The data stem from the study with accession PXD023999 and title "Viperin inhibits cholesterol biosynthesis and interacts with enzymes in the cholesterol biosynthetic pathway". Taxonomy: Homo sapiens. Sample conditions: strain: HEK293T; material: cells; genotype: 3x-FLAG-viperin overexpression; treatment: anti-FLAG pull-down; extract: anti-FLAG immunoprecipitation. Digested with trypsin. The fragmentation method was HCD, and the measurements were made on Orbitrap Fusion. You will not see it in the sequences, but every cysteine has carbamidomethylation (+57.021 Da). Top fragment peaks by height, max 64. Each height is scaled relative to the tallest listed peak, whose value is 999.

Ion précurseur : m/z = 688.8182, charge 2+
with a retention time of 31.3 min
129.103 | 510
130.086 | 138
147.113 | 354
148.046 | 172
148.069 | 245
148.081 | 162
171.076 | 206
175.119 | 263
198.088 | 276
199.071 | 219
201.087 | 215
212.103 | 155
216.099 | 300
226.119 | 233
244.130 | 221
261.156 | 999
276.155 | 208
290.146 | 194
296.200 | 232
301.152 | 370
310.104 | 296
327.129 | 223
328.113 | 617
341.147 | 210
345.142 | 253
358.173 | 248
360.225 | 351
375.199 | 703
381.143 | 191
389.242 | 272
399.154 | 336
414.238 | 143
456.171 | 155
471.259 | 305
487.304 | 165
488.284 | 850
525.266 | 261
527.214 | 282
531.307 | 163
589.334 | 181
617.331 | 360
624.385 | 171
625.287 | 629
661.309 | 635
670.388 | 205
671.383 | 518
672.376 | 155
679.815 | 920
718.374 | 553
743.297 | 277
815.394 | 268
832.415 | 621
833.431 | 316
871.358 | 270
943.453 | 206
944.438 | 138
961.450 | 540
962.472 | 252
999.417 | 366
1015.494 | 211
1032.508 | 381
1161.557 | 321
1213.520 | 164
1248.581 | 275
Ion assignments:
* 147.113 = y1
* 261.156 = y2
* 360.225 = y3
* 488.284 = y4
* 617.331 = y5
* 718.374 = y6
* 832.415 = y7
* 961.450 = y8
* 1032.508 = y9
* 1161.557 = y10
* 1248.581 = y11
* 216.099 = b2
* 345.142 = b3
* 129.103 = y1-H2O
* 130.086 = y1-NH3
* 244.130 = y2-NH3
* 471.259 = y4-NH3
* 815.394 = y7-NH3
* 943.453 = y8-H2O
* 944.438 = y8-NH3
* 198.088 = b2-H2O
* 199.071 = b2-NH3
* 327.129 = b3-H2O
* 328.113 = b3-NH3
* 399.154 = b4-NH3
* 527.214 = b5-H2O
* 743.297 = b7-NH3
* 871.358 = b8-H2O
* 999.417 = b9-H2O
* 1213.520 = b11-NH3
* 679.815 = precursor-H2O²⁺
* 201.087 = int. EA
Best match: QSEAENTEQVNK
Confidence: firm, 99%
Competing matches: none
Mods: none | Formula: C54H89N17O25 | Error: +0.2 ppm | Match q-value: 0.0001 | Protein: Protein FAM114A2 (FAM114A2, Q9NRY5) | Organism: Homo sapiens | Measured neutral mass: 1375.622 Da